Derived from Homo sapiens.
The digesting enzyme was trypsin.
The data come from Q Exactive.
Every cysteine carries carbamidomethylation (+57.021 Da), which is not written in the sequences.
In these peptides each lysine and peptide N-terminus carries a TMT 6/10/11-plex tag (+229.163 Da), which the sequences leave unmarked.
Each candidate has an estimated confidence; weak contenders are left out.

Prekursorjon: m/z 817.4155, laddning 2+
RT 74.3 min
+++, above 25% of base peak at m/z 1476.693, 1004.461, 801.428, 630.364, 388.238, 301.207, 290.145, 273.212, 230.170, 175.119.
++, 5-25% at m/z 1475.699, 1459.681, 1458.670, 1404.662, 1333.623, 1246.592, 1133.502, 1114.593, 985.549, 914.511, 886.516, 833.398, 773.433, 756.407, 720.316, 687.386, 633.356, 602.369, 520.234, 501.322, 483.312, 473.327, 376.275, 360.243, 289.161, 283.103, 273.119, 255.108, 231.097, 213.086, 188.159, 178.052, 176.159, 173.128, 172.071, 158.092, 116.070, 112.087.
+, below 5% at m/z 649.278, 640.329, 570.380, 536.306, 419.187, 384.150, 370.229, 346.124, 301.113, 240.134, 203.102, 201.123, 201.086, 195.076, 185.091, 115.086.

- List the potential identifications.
  ASLEGNLAETEN(deam)R (prob. 0.99)

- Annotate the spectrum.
  112.087 immonium R-NH3 | 158.092 y(1)-NH3 | 172.071 internal GN | 173.128 internal SL-CO | 175.119 y(1) | 201.086 internal AE | 201.123 internal SL | 203.102 internal ET-CO | 213.086 internal ET-H2O | 230.170 whole tag | 231.097 internal ET | 273.119 y(2)-NH3 | 273.212 a(1) | 283.103 internal EGN-H2O | 290.145 y(2) | 301.113 internal EGN | 301.207 b(1) | 346.124 internal TEN(deam) | 360.243 a(2) | 370.229 b(2)-H2O | 388.238 b(2) | 419.187 y(3) | 473.327 a(3) | 483.312 b(3)-H2O | 501.322 b(3) | 520.234 y(4) | 602.369 a(4) | 630.364 b(4) | 649.278 y(5) | 687.386 b(5) | 720.316 y(6) | 773.433 a(6) | 801.428 b(6) | 833.398 y(7) | 886.516 a(7) | 914.511 b(7) | 985.549 b(8) | 1004.461 y(9) | 1114.593 b(9) | 1133.502 y(10) | 1246.592 y(11) | 1333.623 y(12)

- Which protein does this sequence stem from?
  Keratin, type I cytoskeletal 17 (KRT17, Q04695), residues 322 to 334.

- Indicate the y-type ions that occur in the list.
  y1, y2, y3, y4, y5, y6, y7, y9, y10, y11 and y12.